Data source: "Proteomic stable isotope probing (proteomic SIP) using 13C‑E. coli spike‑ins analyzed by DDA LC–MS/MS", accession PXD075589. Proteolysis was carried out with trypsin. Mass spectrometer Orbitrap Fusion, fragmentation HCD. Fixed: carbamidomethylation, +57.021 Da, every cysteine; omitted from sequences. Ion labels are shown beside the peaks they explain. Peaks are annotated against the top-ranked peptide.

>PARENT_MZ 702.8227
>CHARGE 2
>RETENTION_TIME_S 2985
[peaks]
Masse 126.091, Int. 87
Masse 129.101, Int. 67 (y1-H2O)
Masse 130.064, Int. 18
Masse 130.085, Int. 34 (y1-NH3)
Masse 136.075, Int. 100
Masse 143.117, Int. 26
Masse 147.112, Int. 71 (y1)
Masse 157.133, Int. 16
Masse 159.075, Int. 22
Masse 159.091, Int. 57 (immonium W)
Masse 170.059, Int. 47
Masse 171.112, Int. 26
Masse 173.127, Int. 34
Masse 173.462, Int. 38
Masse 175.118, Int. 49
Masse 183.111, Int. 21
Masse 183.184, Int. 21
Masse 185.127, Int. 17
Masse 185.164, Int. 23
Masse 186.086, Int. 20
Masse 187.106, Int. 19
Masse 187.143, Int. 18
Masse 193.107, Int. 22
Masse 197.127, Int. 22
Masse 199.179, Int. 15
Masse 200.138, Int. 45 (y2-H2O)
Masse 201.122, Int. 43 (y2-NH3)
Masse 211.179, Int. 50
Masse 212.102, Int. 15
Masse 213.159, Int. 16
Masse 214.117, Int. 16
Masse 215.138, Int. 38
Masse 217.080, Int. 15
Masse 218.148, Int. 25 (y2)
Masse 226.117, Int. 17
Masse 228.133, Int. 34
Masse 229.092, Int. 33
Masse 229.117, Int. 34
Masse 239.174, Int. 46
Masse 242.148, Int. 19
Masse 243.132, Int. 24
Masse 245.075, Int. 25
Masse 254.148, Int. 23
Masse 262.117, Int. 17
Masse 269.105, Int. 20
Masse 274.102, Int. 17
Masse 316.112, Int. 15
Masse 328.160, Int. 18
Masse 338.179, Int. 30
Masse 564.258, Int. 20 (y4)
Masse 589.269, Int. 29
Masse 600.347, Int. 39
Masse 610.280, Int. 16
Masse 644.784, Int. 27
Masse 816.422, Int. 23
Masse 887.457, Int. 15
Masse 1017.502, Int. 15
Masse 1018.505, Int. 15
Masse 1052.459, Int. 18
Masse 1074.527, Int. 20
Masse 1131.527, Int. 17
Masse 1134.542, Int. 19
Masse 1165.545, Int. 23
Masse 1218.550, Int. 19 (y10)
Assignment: WPNTNDICWAK - good
Modifications: only the fixed ones
Elemental formula: C63H89N17O18S
Monoisotopic mass: 1403.6292 Da
Error: +1.2 ppm
Intensity explained: 21%
Backbone bonds with an ion: 4 of 10
Measured neutral mass: 1403.631 Da
Residues whose order the peaks leave open: P2-I7, C8-W9